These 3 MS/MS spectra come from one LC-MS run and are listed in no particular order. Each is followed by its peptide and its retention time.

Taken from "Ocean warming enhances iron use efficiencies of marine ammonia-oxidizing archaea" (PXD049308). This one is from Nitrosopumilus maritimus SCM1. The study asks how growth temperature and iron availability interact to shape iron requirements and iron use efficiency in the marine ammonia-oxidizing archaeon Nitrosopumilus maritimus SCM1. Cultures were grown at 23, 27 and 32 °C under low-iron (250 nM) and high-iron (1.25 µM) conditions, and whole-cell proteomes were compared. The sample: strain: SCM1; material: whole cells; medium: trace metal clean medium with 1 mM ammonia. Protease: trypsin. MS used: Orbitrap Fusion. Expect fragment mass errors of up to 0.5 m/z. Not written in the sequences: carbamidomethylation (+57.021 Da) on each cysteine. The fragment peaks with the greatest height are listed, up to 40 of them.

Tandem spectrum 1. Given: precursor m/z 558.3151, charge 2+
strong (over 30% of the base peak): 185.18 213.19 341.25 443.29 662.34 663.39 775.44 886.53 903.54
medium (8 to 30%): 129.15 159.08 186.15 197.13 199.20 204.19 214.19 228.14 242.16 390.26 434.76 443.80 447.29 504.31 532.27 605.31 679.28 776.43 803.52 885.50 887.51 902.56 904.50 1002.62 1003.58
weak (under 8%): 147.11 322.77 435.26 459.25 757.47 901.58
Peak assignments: y(1) +K 147.11, y(2) +G 204.19, y(3) +W 390.26, y(4) +G 447.29, y(5) +G 504.31, y(6) +T 605.31, y(7) +G 662.34, y(8) +I 775.44, y(9) +Q 903.54, y(10) +V 1002.62, b(2) +IV 213.19, b(3) +Q 341.25, y(1)-H2O 129.15, y(7)-H2O++ 322.77, y(8)-H2O 757.47, y(9)-H2O 885.50, y(9)-H2O++ 443.29, a(2) 185.18, imm W 159.08, y(7) isotope 663.39, y(8) isotope 776.43, y(9) isotope 904.50, y(10) isotope 1003.58
Ranked matches:
1. IVQIGTGGWGK | 99%
RT: 22.7 min

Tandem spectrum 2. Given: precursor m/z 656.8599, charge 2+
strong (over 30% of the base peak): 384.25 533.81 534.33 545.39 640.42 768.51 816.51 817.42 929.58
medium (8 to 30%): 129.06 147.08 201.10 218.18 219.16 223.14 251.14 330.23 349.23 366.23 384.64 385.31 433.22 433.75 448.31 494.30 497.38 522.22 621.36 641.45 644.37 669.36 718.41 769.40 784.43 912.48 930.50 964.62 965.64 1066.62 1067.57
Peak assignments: y(1) +K 147.08, y(2) +A 218.18, y(3) +M 349.23, y(4) +V 448.31, y(5) +P 545.39, y(6) +V 644.37, y(8) +GD 816.51, y(9) +I 929.58, y(10) +H 1066.62, y(10)++ 533.81, b(3) +FVH 384.25, b(4) +I 497.38, b(6) +GD 669.36, b(7) +V 768.51, b(9) +PV 964.62, y(1)-H2O 129.06, y(2)-NH3 201.10, b(3)-H2O 366.23, b(7) isotope 769.40, y(8) isotope 817.42, y(9) isotope 930.50, b(9) isotope 965.64, y(10) isotope 1067.57
Ranked matches:
1. FVHIGDVPVMAK | 99%
RT: 25.4 min

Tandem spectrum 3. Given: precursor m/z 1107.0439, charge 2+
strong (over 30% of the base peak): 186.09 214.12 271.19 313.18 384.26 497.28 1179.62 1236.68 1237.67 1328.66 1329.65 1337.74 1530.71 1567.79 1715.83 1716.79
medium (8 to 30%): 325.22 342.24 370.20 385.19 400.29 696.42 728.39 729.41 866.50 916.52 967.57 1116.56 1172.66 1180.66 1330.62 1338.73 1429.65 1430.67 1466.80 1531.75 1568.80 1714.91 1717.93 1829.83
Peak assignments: y(6) 696.42, y(8) +GI 866.50, y(9) +T 967.57, y(11) +PD 1179.62, y(12) +G 1236.68, y(13) +T 1337.74, y(14) +E 1466.80, y(15) +T 1567.79, y(16) +F 1714.91, b(2) +VN 214.12, b(3) +G 271.19, b(4) +V 370.20, y(4)-H2O 384.26, a(2) 186.09, a(4) 342.24, y(4)-H2O isotope 385.19, y(11) isotope 1180.66, y(12) isotope 1237.67, y(13) isotope 1338.73, y(15) isotope 1568.80
Ranked matches:
1. VNGVEFTETGPDTGIFM[+15.9949]GVVK | 99%
RT: 37.6 min